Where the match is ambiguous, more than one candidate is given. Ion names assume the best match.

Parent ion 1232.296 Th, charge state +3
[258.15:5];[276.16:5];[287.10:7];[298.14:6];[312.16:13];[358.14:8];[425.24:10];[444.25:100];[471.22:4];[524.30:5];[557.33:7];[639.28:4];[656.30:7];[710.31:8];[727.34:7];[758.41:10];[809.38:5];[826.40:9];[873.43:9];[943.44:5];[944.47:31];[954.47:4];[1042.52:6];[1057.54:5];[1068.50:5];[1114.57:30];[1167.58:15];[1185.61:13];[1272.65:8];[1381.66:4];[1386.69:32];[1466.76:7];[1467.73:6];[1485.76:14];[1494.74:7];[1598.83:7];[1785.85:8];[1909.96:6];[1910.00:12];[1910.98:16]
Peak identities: 276.16 -> y2 | 444.25 -> y4 | 557.33 -> y5 | 758.41 -> y7 | 873.43 -> y8 | 944.47 -> y9 | 1057.54 -> y10 | 1114.57 -> y11 | 1185.61 -> y12 | 1272.65 -> y13 | 1386.69 -> y14 | 1485.76 -> y15 | 1598.83 -> y16 | 1910.00 -> y19 | 287.10 -> b3 | 358.14 -> b4 | 471.22 -> b5 | 656.30 -> b7 | 727.34 -> b8 | 826.40 -> b9 | 954.47 -> b10 | 1068.50 -> b11 | 1167.58 -> b12 | 1381.66 -> b14 | 1494.74 -> b15 | 1785.85 -> b18 | 258.15 -> y2-18 | 1467.73 -> y15-18 | 639.28 -> b7-17 | 710.31 -> b8-17 | 809.38 -> b9-17 | 1466.76 -> a15 | 298.14 -> int PAE | 312.16 -> int PDV | 425.24 -> int PDVL
What it could be:
* DGNAINAAVQNVVDLYGAPDVLVNSAGIADSNIPAEK, probability 99%
Chemical formula: C159H256N44O57
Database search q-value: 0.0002
Organism: Sordaria macrospora
Precursor neutral mass: 3693.866 Da
Stretches of unproven order: D1-N3, N6-A7, V13-D14, Y16-A18, P19-V21, S31-N32, P34-A35, E36-K37

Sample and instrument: The sample under study is from Sordaria macrospora. Sample details: material: mycelium; medium: biomalt maize medium (BMM), liquid; time: 3 days growth; extract: anti-TagRFP-T pulldown, in-gel tryptic digest. Protease: trypsin. Spectra from Q Exactive HF. Fragment peaks have been charge-reduced to 1+ wherever their charge could be determined.